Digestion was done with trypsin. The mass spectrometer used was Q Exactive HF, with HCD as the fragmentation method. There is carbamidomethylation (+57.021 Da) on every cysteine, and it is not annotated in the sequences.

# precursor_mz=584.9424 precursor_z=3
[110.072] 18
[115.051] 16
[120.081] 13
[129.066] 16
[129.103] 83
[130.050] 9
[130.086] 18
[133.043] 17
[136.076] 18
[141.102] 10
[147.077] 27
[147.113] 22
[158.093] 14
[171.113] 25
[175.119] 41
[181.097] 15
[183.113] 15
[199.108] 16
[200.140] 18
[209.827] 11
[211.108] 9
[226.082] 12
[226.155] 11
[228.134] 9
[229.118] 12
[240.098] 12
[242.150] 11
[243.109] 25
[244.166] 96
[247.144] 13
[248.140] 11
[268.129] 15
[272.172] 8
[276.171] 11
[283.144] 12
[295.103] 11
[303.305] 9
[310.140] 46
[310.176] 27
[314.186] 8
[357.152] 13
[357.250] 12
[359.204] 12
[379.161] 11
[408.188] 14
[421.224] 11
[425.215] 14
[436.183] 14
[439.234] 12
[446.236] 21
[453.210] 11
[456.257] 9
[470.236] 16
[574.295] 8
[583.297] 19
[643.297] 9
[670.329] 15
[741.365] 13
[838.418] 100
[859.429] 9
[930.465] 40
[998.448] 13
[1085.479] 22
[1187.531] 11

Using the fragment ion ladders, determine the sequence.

The neutral mass calculated from the precursor m/z 584.9424 and charge 3+ is 1751.805 Da.

The y series goes from the C-terminus, and its starting value is water plus a proton (19.018):
y1 175.119: +156.101 = R
y2 272.172: +97.053 = P
y3 359.204: +87.032 = S
y4 446.236: +87.032 = S
y5 583.297: +137.061 = H
y6 670.329: +87.032 = S
y7 741.365: +71.036 = A
y8 838.418: +97.053 = P
y9 998.448: +160.030 = C(+57.02)
y10 1085.479: +87.031 = S
MH+ exceeds the last y ion by 667.33, corresponding to a gap, not read here

b ions: N-terminus first, starting mass one proton (1.007):
b(n) 115.051: +114.044 = tentatively N, or G + G
b(n) 243.109: +128.058 = Q
b(n) 357.152: +114.043 = N
b(n) 470.236: +113.084 = L/I

The complement of y 1085.479 lies 198.10 from b 470.236: a gap that could be P + T

So far the sequence reads {114.044}QNL{198.10}SCPASHSSPR, with masses in place of the unread parts. L is written for L/I.

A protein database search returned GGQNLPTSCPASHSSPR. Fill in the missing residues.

The gap of 114.044 is GG, calculated 114.043.
The gap of 198.10 is PT, calculated 198.100.
Whole peptide: calculated 1751.801 Da, measured 1751.805.

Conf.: 99%
Peak labels: 175.119 (y1+ +R); 272.172 (y2+ +P); 359.204 (y3+ +S); 446.236 (y4+ +S); 583.297 (y5+ +H); 670.329 (y6+ +S); 741.365 (y7+ +A); 838.418 (y8+ +P); 998.448 (y9+ +C); 1085.479 (y10+ +S); 115.051 (b2+ +GG); 243.109 (b3+ +Q); 357.152 (b4+ +N); 470.236 (b5+ +L); 158.093 (y1-NH3+); 283.144 (y5-H2O++); 226.082 (b3-NH3+); 453.210 (b5-NH3+); 110.072 (imm. H); 133.043 (imm. C(cam))